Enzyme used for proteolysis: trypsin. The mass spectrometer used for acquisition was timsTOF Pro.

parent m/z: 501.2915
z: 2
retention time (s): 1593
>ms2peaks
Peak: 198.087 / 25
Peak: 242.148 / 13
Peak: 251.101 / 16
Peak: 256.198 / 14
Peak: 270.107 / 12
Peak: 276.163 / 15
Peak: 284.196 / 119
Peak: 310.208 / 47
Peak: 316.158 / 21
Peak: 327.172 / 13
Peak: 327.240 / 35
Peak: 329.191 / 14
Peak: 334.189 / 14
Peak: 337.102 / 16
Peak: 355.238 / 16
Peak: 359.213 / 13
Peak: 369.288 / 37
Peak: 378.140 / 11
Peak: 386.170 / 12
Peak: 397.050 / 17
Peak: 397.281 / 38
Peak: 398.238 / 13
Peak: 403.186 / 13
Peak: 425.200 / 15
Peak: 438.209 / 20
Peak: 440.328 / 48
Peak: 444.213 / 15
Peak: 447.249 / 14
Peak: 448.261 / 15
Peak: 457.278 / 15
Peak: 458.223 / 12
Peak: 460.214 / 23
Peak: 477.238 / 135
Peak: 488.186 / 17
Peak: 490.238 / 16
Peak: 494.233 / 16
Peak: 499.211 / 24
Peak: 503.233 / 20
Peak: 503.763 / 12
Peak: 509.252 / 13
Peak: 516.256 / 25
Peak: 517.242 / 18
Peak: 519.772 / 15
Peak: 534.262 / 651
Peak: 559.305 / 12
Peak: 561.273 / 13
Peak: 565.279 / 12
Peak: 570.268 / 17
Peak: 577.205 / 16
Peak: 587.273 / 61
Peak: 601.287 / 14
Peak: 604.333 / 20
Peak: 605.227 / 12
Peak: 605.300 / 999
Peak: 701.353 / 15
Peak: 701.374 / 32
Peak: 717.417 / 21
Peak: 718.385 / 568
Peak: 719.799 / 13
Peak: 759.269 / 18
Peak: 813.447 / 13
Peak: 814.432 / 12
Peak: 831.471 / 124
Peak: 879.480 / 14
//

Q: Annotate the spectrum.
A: y_2 = 276.163, y_5 = 477.238, y_6 = 534.262, y_7 = 605.300, y_8 = 718.385, y_9 = 831.471, b_3 = 284.196, b_4 = 397.281, y_3-17 = 316.158, y_5-17 = 460.214, y_6-18 = 516.256, y_6-17 = 517.242, y_8-17 = 701.353, y_9-17 = 814.432, a_4 = 369.288, internal LAG = 242.148

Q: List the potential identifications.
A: GIILAGGSGTR (confidence 99%)

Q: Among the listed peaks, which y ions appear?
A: y2, y5, y6, y7, y8 and y9.

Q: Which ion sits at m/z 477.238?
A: The peak at m/z 477.238 comes from y_5, that is, the last 5 residues (GSGTR), charge 1+.